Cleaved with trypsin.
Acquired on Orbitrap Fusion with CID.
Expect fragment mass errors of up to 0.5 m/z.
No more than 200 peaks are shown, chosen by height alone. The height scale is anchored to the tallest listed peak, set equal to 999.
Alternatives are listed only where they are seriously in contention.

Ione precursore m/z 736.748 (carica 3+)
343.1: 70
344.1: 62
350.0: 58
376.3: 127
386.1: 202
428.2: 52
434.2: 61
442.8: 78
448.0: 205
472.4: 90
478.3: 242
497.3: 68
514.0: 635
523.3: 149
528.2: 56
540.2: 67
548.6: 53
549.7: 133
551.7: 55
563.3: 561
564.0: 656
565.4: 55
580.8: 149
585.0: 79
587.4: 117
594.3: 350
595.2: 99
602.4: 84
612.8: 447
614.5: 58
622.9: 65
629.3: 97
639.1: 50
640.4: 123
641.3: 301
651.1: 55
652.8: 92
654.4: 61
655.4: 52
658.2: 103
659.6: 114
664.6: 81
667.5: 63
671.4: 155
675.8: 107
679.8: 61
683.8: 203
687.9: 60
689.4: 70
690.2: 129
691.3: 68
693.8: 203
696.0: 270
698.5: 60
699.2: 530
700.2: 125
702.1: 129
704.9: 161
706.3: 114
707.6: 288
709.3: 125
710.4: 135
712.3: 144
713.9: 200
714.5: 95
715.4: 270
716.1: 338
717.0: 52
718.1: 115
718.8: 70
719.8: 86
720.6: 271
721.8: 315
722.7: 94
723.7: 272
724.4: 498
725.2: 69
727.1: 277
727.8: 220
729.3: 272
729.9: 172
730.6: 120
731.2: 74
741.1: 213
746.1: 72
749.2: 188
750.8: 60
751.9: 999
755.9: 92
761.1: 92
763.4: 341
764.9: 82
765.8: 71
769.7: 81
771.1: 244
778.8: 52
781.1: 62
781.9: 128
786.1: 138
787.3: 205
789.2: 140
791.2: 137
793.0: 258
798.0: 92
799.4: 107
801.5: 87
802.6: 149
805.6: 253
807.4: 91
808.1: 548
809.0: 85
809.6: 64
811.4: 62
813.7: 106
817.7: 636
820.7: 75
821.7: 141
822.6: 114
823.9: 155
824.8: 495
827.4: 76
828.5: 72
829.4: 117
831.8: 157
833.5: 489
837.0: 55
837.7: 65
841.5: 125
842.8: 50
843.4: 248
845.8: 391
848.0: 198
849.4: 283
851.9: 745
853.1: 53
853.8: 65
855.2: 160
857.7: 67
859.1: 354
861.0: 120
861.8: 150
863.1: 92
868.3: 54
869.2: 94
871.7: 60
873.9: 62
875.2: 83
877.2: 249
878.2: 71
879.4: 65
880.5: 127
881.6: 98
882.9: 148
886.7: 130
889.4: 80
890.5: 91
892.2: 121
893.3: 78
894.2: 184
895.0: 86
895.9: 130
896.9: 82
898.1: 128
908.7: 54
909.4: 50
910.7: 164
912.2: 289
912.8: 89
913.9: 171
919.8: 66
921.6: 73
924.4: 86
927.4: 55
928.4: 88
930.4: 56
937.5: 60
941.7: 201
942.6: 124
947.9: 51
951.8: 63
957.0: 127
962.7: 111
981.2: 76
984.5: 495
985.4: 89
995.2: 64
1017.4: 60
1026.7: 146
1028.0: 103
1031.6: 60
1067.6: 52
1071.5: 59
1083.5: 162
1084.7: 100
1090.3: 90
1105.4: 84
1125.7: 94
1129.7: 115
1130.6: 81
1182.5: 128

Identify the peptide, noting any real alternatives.
[TMT6plex]-K[TMT6plex]PSIAAVVGSMDAHPNR
Estimated confidence: 99%

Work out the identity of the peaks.
y3 (386.1), y4 (523.3), y5 (594.3), y6 (709.3), y8 (927.4), y9 (984.5), y10 (1083.5), y11 (1182.5), y15++ (763.4), b1 (587.4), b6 (1026.7), b6++ (514.0), b7 (1125.7), b7++ (563.3), b8++ (612.8), b9++ (641.3), b12++ (808.1), b13++ (843.4), b14++ (912.2), y5 M+1 (595.2), y9 M+1 (985.4), y10 M+1 (1084.7)

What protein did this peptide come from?
Protein argonaute-2 (AGO2, Q9UKV8), residues 608 to 624.

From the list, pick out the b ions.
b1, b6, b7, b8, b9, b12, b13 and b14.